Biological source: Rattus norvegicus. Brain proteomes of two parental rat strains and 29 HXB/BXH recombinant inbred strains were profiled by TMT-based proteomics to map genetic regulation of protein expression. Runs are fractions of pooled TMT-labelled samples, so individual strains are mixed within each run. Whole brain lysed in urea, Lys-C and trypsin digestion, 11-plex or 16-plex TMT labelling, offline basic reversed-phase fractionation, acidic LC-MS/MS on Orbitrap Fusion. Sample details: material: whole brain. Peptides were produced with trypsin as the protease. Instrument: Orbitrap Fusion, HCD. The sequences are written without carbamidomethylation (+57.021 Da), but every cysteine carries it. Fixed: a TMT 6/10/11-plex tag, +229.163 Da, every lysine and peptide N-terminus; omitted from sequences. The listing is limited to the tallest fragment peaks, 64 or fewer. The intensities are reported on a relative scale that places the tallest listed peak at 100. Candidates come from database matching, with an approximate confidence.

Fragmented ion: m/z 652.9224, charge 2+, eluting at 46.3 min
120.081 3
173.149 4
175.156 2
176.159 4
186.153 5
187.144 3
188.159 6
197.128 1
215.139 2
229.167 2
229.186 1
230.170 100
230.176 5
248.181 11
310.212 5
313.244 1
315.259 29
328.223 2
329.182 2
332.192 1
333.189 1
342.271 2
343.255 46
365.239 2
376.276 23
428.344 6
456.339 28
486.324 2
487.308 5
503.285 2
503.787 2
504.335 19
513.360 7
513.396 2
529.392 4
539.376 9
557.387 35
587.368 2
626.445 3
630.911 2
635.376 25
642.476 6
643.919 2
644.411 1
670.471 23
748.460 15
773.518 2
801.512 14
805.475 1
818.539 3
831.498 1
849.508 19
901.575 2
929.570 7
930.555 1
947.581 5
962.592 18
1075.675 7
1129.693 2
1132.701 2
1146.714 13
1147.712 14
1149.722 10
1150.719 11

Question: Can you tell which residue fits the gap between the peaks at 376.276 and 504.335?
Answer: Here the gap is 128.059, a match for glutamine (Q) with its residue mass of 128.059.

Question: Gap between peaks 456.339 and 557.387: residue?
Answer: The gap amounts to 101.048; the matching residue is threonine (T) at residue mass 101.048.

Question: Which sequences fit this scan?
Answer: LLTLMQK 0.99

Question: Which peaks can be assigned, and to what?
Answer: int. LT-CO = 187.144; int. LT-H2O = 197.128; int. LT = 215.139; intact tag = 230.170; int. LTL-H2O = 310.212; a1 = 315.259; int. LTL = 328.223; b1 = 343.255; y1 = 376.276; a2 = 428.344; b2 = 456.339; y2-H2O = 486.324; y2-NH3 = 487.308; y2 = 504.335; a3 = 529.392; b3-H2O = 539.376; b3 = 557.387; y3 = 635.376; a4 = 642.476; p-H2O²⁺ = 643.919; p-NH3²⁺ = 644.411; b4 = 670.471; y4 = 748.460; a5 = 773.518; b5 = 801.512; y5-H2O = 831.498; y5 = 849.508; a6 = 901.575; b6 = 929.570; y6 = 962.592

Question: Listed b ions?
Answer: b1, b2, b3, b4, b5 and b6.